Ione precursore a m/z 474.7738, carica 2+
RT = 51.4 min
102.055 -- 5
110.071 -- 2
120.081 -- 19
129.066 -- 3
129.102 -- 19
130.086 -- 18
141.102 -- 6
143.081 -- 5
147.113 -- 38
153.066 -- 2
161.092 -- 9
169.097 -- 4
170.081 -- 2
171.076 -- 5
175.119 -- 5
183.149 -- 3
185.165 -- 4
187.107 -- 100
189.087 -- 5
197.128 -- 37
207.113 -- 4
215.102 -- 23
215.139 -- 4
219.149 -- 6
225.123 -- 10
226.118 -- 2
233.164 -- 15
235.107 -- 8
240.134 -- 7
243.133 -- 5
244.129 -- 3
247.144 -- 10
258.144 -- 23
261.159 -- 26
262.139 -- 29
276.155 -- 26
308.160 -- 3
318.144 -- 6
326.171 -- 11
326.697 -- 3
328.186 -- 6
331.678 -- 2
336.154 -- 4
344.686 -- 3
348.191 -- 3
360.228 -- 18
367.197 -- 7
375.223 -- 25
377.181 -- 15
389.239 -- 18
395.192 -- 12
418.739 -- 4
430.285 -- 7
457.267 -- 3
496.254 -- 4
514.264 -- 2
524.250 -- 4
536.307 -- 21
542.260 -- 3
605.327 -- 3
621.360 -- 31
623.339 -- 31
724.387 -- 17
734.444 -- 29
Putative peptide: (+42.01)-ATLIFVDK (very likely)
Modifications: acetylation on the N-terminus; Chemical formula: C45H73N9O13; Calculated mass: 947.5328 Da; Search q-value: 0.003
Fragment ions: 187.107 a2+, 147.113 y1+, 621.360 y5+, 734.444 y6+, 262.139 y2+, 215.102 b2+, 120.081 imm F, 129.102 y1-H2O+, 130.086 y1-NH3+, 360.228 internal IFV, 328.186 b3+, 244.129 y2-H2O+

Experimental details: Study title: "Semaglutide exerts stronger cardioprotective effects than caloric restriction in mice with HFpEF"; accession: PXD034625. The material is from Mus musculus. Sample conditions: material: blood plasma. Digestion enzyme: trypsin. The fragments were produced by HCD.